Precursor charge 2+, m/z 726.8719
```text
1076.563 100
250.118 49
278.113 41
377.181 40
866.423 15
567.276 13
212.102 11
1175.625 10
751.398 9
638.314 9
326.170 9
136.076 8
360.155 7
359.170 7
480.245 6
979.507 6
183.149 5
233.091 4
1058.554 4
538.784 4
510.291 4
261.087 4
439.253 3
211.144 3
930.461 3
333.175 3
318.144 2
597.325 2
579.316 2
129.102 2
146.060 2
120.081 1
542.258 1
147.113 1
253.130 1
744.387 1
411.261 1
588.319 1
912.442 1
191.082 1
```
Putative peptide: NYVPLDLASFGEK (firm, 99%)
PTMs: none
Mass error: -0.3 ppm
Intensity explained: 93%
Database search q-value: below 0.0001
From protein: Uncharacterized protein (SMACR_03195, A0A8S9A3F4)
Protein positions: 126-138
Taxon: Sordaria macrospora
Measured neutral mass: 1451.729 Da
Order not fixed by the main ion series: N1-Y2, G11-E12
Fragment assignments:
imm(F): 120.081
y1-H2O: 129.102
imm(Y): 136.076
y1: 147.113
internal PL-CO: 183.149
internal PL: 211.144
a2: 250.118
b2-NH3: 261.087
b2: 278.113
internal PLD: 326.170
y3: 333.175
b3-H2O: 359.170
b3-NH3: 360.155
b3: 377.181
internal PLDL: 439.253
y4: 480.245
internal PLDLA: 510.291
y10 2+: 538.784
y5: 567.276
y11-H2O 2+: 579.316
y11 2+: 588.319
internal PLDLAS: 597.325
y6: 638.314
y7: 751.398
y8: 866.423
y9: 979.507
y10-H2O: 1058.554
y10: 1076.563
y11: 1175.625

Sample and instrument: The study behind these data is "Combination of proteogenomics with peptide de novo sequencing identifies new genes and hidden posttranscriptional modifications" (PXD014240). Species of origin: Sordaria macrospora. Recorded for this sample: strain: R19027 (wild type); genotype: wild type; genome: PRJNA391581; material: mycelium; time: 7 days; medium: BMM liquid medium; method: trypsin digestion, pH 8. The proteins were cleaved with trypsin.